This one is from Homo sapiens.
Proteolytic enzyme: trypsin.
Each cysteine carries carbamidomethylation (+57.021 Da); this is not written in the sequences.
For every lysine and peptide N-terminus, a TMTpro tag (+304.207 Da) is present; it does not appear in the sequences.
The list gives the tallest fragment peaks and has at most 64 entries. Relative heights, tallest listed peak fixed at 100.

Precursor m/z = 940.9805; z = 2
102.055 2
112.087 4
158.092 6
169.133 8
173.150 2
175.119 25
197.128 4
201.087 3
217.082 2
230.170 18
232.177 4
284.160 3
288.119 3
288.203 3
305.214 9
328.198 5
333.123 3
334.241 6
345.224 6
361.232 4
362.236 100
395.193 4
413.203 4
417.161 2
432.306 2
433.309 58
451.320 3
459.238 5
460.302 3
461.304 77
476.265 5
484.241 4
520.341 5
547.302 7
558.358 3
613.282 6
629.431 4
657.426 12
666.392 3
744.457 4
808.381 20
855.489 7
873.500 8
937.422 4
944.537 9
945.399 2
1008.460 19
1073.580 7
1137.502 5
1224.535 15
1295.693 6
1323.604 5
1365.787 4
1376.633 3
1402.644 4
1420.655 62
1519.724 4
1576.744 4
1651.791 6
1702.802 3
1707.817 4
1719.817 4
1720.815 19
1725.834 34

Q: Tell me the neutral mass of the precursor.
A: 1879.946 Da, the result of (m/z minus 1.00728) times 2.

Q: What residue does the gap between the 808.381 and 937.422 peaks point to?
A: gap=129.041; residue=glutamate (E); residue mass=129.043

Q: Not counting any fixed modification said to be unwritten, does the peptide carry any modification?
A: No reportable modification.

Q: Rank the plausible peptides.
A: GVPVSEAECTAMGLR [almost certain]

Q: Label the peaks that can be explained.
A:
* 102.055 = Imm-E
* 112.087 = Imm-R-NH3
* 158.092 = y1-NH3
* 169.133 = int VP-CO
* 175.119 = y1
* 197.128 = int VP
* 201.087 = int EA
* 217.082 = int SE
* 284.160 = int PVS
* 288.119 = int SEA
* 288.203 = y2
* 305.214 = intact tag
* 328.198 = y3-NH3
* 333.123 = int CTA
* 334.241 = a1
* 345.224 = y3
* 362.236 = b1
* 413.203 = int PVSE
* 417.161 = int SEAE
* 433.309 = a2
* 459.238 = y4-NH3
* 461.304 = b2
* 476.265 = y4
* 484.241 = int PVSEA
* 547.302 = y5
* 558.358 = b3
* 613.282 = int PVSEAE
* 629.431 = a4
* 657.426 = b4
* 744.457 = b5
* 808.381 = y7
* 855.489 = b6-H2O
* 873.500 = b6
* 937.422 = y8
* 944.537 = b7
* 1008.460 = y9
* 1073.580 = b8
* 1137.502 = y10
* 1224.535 = y11
* 1323.604 = y12
* 1402.644 = y13-H2O
* 1420.655 = y13
* 1519.724 = y14

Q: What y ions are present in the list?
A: y1, y2, y3, y4, y5, y7, y8, y9, y10, y11, y12, y13 and y14.

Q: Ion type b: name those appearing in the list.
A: b1, b2, b3, b4, b5, b6, b7 and b8.

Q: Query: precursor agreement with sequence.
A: The error is +0.4 ppm, given a calculated m/z of 940.9801.